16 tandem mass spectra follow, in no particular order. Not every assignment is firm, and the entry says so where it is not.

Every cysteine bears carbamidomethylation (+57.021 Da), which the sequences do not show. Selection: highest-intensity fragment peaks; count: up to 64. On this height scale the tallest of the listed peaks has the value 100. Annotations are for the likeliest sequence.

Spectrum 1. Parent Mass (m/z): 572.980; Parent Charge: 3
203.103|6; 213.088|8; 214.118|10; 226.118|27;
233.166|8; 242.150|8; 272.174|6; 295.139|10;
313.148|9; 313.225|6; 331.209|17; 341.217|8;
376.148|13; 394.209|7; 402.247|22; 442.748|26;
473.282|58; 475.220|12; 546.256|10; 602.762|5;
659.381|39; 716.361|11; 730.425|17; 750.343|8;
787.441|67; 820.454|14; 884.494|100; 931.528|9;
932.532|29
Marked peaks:
203.103  a2
213.088  b2-18
226.118  internal-PGA
242.150  internal-ALG
313.148  internal-PGAS
331.209  y3
341.217  internal-VALG
376.148  b3-18
402.247  y4
442.748  y10^2
473.282  y5
475.220  b4-18
546.256  b5-18
659.381  y7
716.361  b7-18
730.425  y8
787.441  y9
884.494  y10
Suggested sequence: ETYVALGVPGASVAAGVR [fairly confident, 90%]
Mods: none; Neutral mass: 1715.918 Da

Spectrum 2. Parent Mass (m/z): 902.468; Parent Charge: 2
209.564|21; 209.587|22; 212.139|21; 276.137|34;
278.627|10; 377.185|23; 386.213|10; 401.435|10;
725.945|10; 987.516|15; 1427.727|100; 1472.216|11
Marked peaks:
212.139  b2-64
276.137  b2
377.185  b3
987.516  b9
1427.727  y14
Suggested sequence: M(ox)KTPLTEAVALADSQGR [tentative, 60%]
Neutral mass: 1802.921 Da

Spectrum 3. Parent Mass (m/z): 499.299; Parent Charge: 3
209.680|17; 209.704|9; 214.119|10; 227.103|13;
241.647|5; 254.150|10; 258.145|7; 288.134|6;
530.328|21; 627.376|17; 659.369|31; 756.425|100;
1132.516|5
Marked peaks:
227.103  internal-PE
258.145  internal-SIG
530.328  y4
627.376  b7
659.369  y5
756.425  y6
Suggested sequence: KVAASIGLPEEIIR [fairly confident, 90%]
Mods: none; Neutral mass: 1494.875 Da

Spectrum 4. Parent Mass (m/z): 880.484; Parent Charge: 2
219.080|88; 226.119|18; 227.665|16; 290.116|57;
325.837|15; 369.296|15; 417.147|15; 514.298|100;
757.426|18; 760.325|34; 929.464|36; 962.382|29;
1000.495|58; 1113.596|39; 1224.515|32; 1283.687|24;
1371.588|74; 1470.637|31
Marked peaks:
514.298  y4
757.426  y6
929.464  y8
1000.495  y9
1113.596  y10
1283.687  y12
Suggested sequence: LVTYGILAGDKDPIER [fairly confident, 90%]
Mods: none; Neutral mass: 1758.953 Da

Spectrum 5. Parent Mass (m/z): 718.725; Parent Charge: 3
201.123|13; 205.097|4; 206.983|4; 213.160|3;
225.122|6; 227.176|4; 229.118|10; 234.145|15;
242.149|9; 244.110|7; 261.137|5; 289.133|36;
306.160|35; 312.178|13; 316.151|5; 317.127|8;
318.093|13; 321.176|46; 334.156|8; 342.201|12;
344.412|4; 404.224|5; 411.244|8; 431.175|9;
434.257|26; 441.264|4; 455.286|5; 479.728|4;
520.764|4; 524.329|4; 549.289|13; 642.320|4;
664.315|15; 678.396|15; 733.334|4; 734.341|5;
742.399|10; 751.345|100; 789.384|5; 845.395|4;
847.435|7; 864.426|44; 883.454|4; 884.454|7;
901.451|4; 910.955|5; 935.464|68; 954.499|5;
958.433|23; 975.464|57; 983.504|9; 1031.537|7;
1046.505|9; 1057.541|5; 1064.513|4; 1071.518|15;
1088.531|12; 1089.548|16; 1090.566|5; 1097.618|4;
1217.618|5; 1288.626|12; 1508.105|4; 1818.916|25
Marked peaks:
201.123  a2
229.118  b2
312.178  y2
342.201  b3
411.244  y3
455.286  b4
520.764  y9-17^2
524.329  y4
742.399  y6
1057.541  y9
1097.618  b10
Suggested sequence: LDILVNKDSVDSLAM(ox)IVHR [fairly confident, 90%]
Mods: oxidation on M15; Neutral mass: 2153.153 Da

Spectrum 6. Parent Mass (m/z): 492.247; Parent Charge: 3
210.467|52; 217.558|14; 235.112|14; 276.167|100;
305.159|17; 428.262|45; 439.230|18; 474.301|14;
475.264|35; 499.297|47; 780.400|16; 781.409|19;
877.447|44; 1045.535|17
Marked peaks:
276.167  y2
439.230  y7^2
780.400  y6
877.447  y7
1045.535  y9
Suggested sequence: SPSASPAPFNKDTR [fairly confident, 90%]
Mods: none; Neutral mass: 1473.719 Da

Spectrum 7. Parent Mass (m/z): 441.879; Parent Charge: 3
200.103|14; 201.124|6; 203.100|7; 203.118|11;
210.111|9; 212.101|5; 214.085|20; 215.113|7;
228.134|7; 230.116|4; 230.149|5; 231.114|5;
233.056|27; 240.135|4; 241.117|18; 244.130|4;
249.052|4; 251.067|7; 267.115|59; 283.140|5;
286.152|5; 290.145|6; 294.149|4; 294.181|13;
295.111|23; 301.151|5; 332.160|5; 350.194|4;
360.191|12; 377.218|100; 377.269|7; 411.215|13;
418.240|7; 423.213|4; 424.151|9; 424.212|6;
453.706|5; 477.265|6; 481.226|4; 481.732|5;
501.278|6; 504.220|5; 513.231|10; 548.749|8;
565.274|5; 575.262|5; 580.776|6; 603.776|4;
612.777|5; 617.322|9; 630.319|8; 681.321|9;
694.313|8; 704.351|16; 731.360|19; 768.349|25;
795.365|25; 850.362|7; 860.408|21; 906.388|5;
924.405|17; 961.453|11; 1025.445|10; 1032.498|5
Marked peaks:
200.103  internal-GAA
228.134  b3
244.130  internal-AAT
283.140  y4^2
290.145  y2
301.151  internal-GAAT
418.240  y3
453.706  y7-18^2
501.278  y4-64
504.220  y8-18^2
513.231  y8^2
548.749  y9^2
565.274  y4
575.262  b11^2
580.776  y11-64^2
603.776  y11-18^2
612.777  y11^2
630.319  y5-64
694.313  y5
795.365  y6
860.408  y7-64
906.388  b9
924.405  y7
961.453  y8-64
1025.445  y8
1032.498  y9-64
Suggested sequence: VGAATETEM(ox)KDR [confident, 99%]
Mods: oxidation on M9; Neutral mass: 1322.615 Da

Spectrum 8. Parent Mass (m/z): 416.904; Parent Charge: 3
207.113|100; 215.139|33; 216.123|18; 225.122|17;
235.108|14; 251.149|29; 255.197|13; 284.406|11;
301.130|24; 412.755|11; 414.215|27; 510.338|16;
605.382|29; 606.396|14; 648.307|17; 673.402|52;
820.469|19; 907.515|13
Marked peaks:
215.139  a2
225.122  b2-18
414.215  internal-YHL
510.338  y4
673.402  y5
820.469  y6
907.515  y7
Suggested sequence: ELVSFYHLLK [fairly confident, 90%]
Mods: none; Neutral mass: 1247.690 Da

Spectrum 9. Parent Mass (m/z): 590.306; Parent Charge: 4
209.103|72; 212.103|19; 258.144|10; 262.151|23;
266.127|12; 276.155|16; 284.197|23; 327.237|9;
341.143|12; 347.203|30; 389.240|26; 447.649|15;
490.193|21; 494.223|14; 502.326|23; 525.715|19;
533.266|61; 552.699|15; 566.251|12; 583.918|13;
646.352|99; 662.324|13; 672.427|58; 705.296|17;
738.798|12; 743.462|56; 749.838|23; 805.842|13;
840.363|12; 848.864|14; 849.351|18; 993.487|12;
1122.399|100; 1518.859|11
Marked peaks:
209.103  b2
258.144  y2-18
266.127  b3
276.155  y2
284.197  internal-GLL
389.240  y3
502.326  y4
672.427  y6
743.462  y7
749.838  b15-18^2
Suggested sequence: AHGSTEGVTHHVDTSVAGLLIEK [fairly confident, 90%]
Mods: none; Neutral mass: 2357.195 Da

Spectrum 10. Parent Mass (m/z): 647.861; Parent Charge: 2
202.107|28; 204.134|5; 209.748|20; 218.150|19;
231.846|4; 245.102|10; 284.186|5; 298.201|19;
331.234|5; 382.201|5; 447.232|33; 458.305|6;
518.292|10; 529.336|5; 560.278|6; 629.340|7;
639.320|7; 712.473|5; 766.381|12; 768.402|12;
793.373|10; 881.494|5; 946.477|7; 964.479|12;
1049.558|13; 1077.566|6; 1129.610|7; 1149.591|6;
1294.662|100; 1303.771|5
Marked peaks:
218.150  y2
331.234  y3
382.201  b3-17
518.292  y9-17^2
529.336  y5
766.381  b6
946.477  b8-18
964.479  b8
1077.566  b9
Suggested sequence: ELRGFYPTLAK [fairly confident, 90%]
Mods: none; Neutral mass: 1293.707 Da

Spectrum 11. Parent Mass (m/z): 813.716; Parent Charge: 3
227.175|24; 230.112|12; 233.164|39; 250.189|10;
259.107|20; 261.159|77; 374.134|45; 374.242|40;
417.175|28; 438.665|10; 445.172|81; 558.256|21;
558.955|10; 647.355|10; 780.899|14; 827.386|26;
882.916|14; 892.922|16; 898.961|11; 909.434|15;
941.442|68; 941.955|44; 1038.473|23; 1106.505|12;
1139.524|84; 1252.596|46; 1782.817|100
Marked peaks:
259.107  b2
374.134  b3
417.175  a4
445.172  b4
558.256  b5
827.386  y14^2
882.916  y15-18^2
941.442  y16^2
1782.817  y15
Suggested sequence: (pyro)-QFDALVESNSGEDLTEYNLRR [fairly confident, 90%]
Mods: cyclisation to pyroglutamate on the N-terminus; Neutral mass: 2438.126 Da

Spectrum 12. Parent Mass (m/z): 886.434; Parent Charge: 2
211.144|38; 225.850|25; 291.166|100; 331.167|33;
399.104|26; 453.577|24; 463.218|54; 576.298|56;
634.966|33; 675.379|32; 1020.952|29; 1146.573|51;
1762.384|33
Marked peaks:
211.144  b2
291.166  y3
463.218  y5
576.298  y6
1146.573  y11
Suggested sequence: IPYDHSQQQVLGDGSK [fairly confident, 90%]
Mods: none; Neutral mass: 1770.853 Da

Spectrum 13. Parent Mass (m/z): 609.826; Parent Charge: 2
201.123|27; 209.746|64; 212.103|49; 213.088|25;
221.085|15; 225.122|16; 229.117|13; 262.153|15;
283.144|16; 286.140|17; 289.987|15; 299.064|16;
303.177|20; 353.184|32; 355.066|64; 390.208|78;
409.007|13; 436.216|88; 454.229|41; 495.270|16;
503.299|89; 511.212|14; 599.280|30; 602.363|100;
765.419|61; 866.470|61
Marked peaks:
201.123  internal-IS
225.122  b2
303.177  y2
353.184  b3
390.208  y3
436.216  b4-18
454.229  b4
503.299  y4
599.280  b5-18
602.363  y5
765.419  y6
866.470  y7
Suggested sequence: (pyro)-QIQTYVISQR [confident, 99%]
Mods: cyclisation to pyroglutamate on the N-terminus; Neutral mass: 1217.637 Da

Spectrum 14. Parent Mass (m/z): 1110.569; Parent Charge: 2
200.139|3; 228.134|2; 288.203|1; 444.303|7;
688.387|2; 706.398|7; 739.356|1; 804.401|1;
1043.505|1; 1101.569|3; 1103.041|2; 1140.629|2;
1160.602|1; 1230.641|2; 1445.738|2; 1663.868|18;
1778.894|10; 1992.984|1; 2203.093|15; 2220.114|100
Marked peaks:
200.139  a2
228.134  b2
288.203  y2
444.303  y3
688.387  y5-18
706.398  y5
739.356  b7-18
804.401  y6-17
1043.505  b10
1101.569  p-18^2
1160.602  y10-17
1230.641  y11-18
1445.738  y13-18
1663.868  y15
1778.894  y16
1992.984  y18
2220.114  p
Suggested sequence: NIVDDSISQAGSLVDFDRLR [fairly confident, 90%]
Mods: none; Neutral mass: 2219.123 Da

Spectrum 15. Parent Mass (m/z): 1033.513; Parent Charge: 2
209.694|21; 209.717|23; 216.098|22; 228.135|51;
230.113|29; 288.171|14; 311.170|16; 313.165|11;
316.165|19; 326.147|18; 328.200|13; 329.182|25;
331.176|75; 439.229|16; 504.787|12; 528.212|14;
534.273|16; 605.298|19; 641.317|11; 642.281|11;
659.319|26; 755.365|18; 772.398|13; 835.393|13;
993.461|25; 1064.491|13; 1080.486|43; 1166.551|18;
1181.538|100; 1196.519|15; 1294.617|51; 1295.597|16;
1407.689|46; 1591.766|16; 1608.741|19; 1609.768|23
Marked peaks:
642.281  b6-17
659.319  b6
755.365  b7-17
772.398  b7
1080.486  y9
1181.538  y10
1294.617  y11
1407.689  y12
Suggested sequence: KPSCVSLLTKPGCPYCAK [tentative, 60%]
Neutral mass: 2065.011 Da

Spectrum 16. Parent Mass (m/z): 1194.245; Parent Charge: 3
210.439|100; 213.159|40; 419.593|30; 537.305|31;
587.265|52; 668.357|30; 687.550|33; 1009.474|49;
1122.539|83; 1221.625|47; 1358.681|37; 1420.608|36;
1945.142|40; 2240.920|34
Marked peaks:
213.159  b2
668.357  b7
1009.474  y9
1122.539  y10
1221.625  y11
1358.681  y12
Suggested sequence: LVDPTAATLENFVTGADETNYHVLGANWGTEFK [tentative, 60%]
Neutral mass: 3579.713 Da

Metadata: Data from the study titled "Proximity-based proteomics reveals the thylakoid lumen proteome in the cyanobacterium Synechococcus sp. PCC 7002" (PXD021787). Species in the dataset: Synechococcus sp. and Picosynechococcus sp. PCC 7002. The proteins were cleaved with trypsin. The data come from Q Exactive HF-X. Fragment peaks have been charge-reduced to 1+ wherever their charge could be determined.